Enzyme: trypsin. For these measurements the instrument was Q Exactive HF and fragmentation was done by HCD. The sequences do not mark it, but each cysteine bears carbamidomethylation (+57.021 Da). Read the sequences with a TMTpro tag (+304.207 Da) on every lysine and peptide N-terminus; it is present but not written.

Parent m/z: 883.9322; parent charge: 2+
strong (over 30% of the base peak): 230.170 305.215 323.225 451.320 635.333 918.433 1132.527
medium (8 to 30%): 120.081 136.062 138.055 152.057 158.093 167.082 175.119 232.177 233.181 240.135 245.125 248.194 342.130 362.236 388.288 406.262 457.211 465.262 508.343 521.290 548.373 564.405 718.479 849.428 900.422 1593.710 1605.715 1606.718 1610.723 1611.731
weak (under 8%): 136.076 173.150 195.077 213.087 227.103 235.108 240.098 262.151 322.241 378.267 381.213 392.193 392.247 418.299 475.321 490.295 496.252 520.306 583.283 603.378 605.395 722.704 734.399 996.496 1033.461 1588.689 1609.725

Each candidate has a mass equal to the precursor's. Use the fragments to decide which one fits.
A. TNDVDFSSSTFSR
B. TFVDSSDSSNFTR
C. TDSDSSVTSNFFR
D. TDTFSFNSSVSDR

Option A. The number of matched b and y ions is 11 for A, 3 for B, 4 for C and 3 for D.

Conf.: 0.99
Peak labels:
120.081 imm. F
158.093 y_1-17
175.119 y_1
245.125 y_2-17
262.151 y_2
305.215 intact tag
378.267 a_1
392.193 y_3-17
406.262 b_1
520.306 b_2
635.333 b_3
734.399 b_4
849.428 b_5
900.422 y_8-18
918.433 y_8
996.496 b_6
1033.461 y_9
1132.527 y_10